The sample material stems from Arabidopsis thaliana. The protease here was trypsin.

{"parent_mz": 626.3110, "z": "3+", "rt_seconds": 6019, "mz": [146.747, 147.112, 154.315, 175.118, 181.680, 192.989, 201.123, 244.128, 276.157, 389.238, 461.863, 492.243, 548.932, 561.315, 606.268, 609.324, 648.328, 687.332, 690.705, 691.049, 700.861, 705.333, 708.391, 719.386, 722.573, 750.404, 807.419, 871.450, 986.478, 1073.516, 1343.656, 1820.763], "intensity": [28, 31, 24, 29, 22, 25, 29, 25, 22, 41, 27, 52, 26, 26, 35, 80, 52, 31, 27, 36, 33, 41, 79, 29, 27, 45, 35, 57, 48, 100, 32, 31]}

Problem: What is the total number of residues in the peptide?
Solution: 18 residues long.

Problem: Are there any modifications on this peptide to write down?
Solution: No modification to report.

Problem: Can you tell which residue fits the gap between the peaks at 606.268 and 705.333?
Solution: Delta = 99.065; match: valine (V) (residue mass 99.068).

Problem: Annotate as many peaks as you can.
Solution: 147.112 -> y1; 276.157 -> y2; 389.238 -> y3; 609.324 -> y5; 708.391 -> y6; 871.450 -> y7; 986.478 -> y8; 1073.516 -> y9; 606.268 -> b7; 705.333 -> b8; 687.332 -> b8-H2O

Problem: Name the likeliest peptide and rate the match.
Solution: ASTTSSAVVSDYVGYLEK
Match confidence: high

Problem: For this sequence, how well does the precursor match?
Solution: Error in ppm: +0.5 (calculated m/z 626.3107).

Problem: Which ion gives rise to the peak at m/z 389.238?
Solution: The annotation at m/z 389.238 is y3, which stands for the last 3 residues (LEK), charge 1+.